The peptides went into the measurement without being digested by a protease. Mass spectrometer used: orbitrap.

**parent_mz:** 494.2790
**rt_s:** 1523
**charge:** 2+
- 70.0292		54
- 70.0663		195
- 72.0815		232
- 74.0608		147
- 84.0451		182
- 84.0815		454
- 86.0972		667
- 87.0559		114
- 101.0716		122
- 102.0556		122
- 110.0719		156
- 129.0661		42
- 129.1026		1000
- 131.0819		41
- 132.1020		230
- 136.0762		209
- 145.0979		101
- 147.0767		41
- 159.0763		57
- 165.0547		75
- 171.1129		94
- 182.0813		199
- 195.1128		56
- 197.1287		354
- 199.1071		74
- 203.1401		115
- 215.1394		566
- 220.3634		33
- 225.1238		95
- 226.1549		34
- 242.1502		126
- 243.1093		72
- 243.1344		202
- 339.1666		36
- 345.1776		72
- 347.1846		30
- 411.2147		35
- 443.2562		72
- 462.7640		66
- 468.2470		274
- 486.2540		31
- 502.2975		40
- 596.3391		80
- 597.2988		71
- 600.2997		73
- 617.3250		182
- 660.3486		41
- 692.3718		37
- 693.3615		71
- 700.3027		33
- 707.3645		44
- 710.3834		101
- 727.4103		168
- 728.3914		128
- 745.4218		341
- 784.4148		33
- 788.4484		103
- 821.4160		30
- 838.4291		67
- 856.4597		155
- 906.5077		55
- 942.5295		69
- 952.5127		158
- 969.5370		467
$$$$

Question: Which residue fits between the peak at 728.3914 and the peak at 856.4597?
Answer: The gap equals 128.0683 and corresponds to glutamine (Q), which has a residue mass of 128.0586.

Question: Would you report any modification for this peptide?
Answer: The answer is no.

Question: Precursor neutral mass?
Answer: It comes to 986.543 Da, via (m/z − 1.00728) × 2.

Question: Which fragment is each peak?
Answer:
m/z 132.10: y1
m/z 502.30: y4
m/z 617.33: y5
m/z 745.42: y6
m/z 243.13: b2
m/z 486.25: b4
m/z 728.39: b6
m/z 856.46: b7
m/z 242.15: y2-H2O
m/z 600.30: y5-NH3
m/z 727.41: y6-H2O
m/z 225.12: b2-H2O
m/z 468.25: b4-H2O
m/z 596.34: b5-H2O
m/z 710.38: b6-H2O
m/z 102.06: a1
m/z 215.14: a2
m/z 84.05: immonium E-H2O
m/z 84.08: immonium K-NH3
m/z 86.10: immonium L/I
m/z 87.06: immonium N
m/z 101.07: immonium Q

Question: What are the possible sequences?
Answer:
- ELKDKNQL: very high, 99%

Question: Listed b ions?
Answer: b2, b4, b6 and b7.

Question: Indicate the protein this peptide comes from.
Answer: Small kinetochore-associated protein (KNSTRN, Q9Y448), residues 174 to 181.

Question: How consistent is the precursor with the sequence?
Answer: Referenced to the computed m/z of 494.2771, the error is +3.8 ppm.